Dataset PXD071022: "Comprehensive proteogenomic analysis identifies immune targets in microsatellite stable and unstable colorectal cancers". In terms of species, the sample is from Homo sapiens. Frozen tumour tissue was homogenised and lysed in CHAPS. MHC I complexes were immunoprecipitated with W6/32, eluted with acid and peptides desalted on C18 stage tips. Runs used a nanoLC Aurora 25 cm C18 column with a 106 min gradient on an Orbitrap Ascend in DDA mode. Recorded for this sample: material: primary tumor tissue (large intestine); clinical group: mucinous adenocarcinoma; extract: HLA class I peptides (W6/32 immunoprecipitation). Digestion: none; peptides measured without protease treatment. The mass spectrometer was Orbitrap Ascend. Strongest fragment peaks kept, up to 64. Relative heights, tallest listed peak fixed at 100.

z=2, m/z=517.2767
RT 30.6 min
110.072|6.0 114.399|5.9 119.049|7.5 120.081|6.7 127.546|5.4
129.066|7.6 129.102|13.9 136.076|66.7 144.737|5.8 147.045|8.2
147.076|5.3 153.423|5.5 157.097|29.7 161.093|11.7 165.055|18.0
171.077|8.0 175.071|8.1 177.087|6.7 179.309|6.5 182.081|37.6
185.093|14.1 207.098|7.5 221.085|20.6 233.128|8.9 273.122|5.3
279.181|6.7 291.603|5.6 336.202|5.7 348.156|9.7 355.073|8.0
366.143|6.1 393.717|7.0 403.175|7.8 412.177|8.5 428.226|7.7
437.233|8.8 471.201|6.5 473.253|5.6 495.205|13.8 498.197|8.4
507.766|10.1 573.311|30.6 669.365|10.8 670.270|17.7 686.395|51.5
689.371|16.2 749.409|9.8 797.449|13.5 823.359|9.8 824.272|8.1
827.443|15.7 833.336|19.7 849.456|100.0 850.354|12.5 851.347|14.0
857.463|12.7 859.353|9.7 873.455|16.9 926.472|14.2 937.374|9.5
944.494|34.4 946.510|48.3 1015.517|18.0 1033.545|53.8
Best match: SPYLRQQAA (confident, 99%)
Mods: none | Theoretical neutral mass: 1032.5352 Da | Precursor mass error: +3.5 ppm | Intensity explained: 49% | Precursor neutral mass: 1032.539 Da | Order taken from the database: R5-Q7
Peak labels: 136.076: Y immonium; 157.097: a2; 161.093: y2; 185.093: b2; 348.156: b3; 428.226: b7-H2O(2+); 437.233: b7(2+); 573.311: y5; 669.365: y6-NH3; 686.395: y6; 849.456: y7; 873.455: b7; 944.494: b8; 946.510: y8; 1033.545: p